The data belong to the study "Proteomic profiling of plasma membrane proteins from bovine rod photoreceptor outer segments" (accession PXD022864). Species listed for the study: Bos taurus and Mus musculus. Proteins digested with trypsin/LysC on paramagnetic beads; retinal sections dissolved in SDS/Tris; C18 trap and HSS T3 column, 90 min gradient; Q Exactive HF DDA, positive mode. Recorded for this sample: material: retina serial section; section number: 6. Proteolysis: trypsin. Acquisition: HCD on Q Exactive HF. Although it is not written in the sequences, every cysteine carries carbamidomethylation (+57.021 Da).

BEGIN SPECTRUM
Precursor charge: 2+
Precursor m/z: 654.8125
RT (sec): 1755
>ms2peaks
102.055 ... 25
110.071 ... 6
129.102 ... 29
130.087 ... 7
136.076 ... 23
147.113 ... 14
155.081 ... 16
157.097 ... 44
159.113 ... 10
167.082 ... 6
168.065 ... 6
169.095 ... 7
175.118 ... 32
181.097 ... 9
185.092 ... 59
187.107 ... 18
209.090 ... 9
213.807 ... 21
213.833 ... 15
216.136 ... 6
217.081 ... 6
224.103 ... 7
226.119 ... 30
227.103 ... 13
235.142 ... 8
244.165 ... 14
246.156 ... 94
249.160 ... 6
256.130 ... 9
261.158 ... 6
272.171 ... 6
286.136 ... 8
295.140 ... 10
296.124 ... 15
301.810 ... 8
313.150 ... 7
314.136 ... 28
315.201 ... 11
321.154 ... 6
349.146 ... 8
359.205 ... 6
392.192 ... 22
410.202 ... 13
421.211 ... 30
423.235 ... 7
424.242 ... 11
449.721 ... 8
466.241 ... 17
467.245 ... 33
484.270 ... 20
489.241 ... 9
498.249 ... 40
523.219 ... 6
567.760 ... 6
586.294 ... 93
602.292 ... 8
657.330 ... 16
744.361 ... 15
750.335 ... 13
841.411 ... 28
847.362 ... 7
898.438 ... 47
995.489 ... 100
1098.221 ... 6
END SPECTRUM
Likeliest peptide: SPEPGPSAPGADAR
Conf.: high
Modifications: none | Formula: C54H85N17O21 | Monoisotopic mass: 1307.6106 Da | Intensity explained: 66% | Bond coverage: 10 of 13 | Taxon: Mus musculus | Observed mass: 1307.610 Da | Order taken from the database: S1-P2, G10-D12
Fragment matches: y11 at 995.489; y2 at 246.156; y6 at 586.294; b2 at 185.092; y10 at 898.438; a2 at 157.097; y11 2+ at 498.249; y1 at 175.118; int(APG) at 226.119; y9 2+ at 421.211; y9 at 841.411; b3 at 314.136; imm E at 102.055; int(PG) at 155.081; y7 at 657.330; y8 at 744.361; b3-H2O at 296.124; int(PGPSA) at 410.202; int(PE) at 227.103; int(PE-H2O) at 209.090; int(PSA) at 256.130; y5 at 489.241; y13-H2O 2+ at 602.292; y10 2+ at 449.721; a3 at 286.136; int(AP) at 169.095; int(GPSA) at 313.150; b2-H2O at 167.082